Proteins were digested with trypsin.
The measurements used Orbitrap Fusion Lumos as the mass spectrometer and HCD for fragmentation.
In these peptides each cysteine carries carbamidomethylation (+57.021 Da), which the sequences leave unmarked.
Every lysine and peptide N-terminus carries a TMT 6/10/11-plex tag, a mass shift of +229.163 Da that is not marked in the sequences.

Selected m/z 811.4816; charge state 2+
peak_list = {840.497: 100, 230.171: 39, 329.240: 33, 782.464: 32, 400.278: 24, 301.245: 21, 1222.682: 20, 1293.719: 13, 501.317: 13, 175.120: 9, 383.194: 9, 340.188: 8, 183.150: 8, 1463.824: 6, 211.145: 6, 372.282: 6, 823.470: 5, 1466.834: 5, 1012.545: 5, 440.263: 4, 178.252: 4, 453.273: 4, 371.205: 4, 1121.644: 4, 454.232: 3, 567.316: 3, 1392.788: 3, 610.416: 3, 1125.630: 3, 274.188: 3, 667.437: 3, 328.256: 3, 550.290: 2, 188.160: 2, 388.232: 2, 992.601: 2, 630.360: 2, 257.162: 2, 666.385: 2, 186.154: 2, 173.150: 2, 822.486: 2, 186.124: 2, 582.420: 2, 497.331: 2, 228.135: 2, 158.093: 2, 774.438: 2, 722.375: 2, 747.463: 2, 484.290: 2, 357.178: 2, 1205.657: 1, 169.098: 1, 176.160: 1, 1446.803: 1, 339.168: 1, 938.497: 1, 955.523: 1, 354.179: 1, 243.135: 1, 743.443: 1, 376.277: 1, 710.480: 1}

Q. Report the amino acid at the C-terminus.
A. Arginine, written R.

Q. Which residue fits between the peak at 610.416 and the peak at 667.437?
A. The gap equals 57.021 and corresponds to glycine (G), which has a residue mass of 57.021.

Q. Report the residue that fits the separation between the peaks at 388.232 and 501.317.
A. The separation is 113.085, consistent with leucine or isoleucine (L/I) at residue mass 113.084.

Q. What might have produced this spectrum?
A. VAPLGDPIELNVR
Confidence: very high, 99%
Also possible: none

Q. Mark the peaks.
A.
mz,ion
158.093,y1-NH3+
169.098,AP internal
175.120,y1+
183.150,PL-CO internal
211.145,PL internal
228.135,LN internal
230.171,intact tag
243.135,IE internal
257.162,y2-NH3+
274.188,y2+
301.245,a1+
329.240,b1+
339.168,ELN-H2O internal
340.188,PIE internal
357.178,ELN internal
371.205,y3-NH3+
372.282,a2+
383.194,PLGD internal
388.232,y3+
400.278,b2+
453.273,PIEL internal
484.290,y4-NH3+
497.331,b3+
501.317,y4+
567.316,PIELN internal
582.420,a4+
610.416,b4+
630.360,y5+
666.385,PIELNV internal
667.437,b5+
743.443,y6+
782.464,b6+
822.486,y7-H2O+
823.470,y7-NH3+
840.497,y7+
938.497,y8-NH3+
955.523,y8+
992.601,b8+
1012.545,y9+
1121.644,b9+
1125.630,y10+
1205.657,y11-NH3+
1222.682,y11+
1293.719,y12+

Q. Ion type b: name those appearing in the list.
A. b1, b2, b3, b4, b5, b6, b8 and b9.

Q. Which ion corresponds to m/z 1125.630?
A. Peak at m/z 1125.630, assigned y10+: the last 10 residues (LGDPIELNVR), charge 1+.